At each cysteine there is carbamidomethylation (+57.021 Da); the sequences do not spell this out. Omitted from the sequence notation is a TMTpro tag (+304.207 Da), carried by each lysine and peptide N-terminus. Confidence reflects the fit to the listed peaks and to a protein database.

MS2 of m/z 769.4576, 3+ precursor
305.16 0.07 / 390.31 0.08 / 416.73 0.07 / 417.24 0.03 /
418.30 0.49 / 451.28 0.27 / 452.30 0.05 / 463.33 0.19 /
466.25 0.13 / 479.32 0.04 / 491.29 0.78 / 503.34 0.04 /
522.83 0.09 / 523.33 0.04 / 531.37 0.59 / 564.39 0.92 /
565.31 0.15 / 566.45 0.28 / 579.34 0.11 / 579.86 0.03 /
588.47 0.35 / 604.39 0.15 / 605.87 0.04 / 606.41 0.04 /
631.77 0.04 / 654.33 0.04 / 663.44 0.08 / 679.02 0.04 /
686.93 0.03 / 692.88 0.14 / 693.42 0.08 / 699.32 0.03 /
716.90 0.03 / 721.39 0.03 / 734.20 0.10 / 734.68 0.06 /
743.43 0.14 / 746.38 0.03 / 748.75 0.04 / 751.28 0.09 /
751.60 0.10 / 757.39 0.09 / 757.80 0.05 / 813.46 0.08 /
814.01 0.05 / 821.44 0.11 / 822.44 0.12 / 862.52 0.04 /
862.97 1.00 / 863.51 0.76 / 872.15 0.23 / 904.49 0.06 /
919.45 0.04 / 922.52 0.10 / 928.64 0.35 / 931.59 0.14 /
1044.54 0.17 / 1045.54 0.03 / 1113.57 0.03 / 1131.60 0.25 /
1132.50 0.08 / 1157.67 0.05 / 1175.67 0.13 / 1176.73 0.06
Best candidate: AAAAGDAVLSPGVTGTVIK
Estimated confidence: 90%
Mods: only the fixed ones | Chemical formula: C90[13C]14H178N22[15N]4O31 | Precursor error: +0.3 ppm | Explained intensity: 56% | Backbone bonds with an ion: 8 of 18 | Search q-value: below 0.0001 | Protein's organism: Streptomyces formicae
What each peak is: 451.28 -> y1, 452.30 -> y1 M+1, 466.25 -> b8++, 522.83 -> b9++, 564.39 -> y2, 565.31 -> y2 M+1, 566.45 -> b10++, 579.34 -> y9-H2O++, 588.47 -> y9++, 605.87 -> b11-H2O++, 631.77 -> y10++, 663.44 -> y3, 692.88 -> b13++, 743.43 -> b14++ or b6-H2O, 746.38 -> y4-H2O, 813.46 -> b16-H2O++, 821.44 -> y5, 862.97 -> b17-H2O++, 872.15 -> b17++, 904.49 -> y6-H2O, 919.45 -> b18-H2O++, 922.52 -> y6, 928.64 -> b18++, 931.59 -> b8, 1044.54 -> b9, 1045.54 -> b9 M+1, 1113.57 -> b10-H2O, 1131.60 -> b10, 1132.50 -> b10 M+1, 1157.67 -> y9-H2O, 1175.67 -> y9, 1176.73 -> y9 M+1

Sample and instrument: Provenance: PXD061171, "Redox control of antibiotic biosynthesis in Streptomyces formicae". This sample is of Streptomyces formicae origin. Sample details: material: whole-cell biomass; medium: SFM agar; time: 5 days growth. Protease: trypsin. Peptides were fragmented with CID and the spectra were recorded on Orbitrap Eclipse. MS2 resolution: low (0.5 m/z tolerance).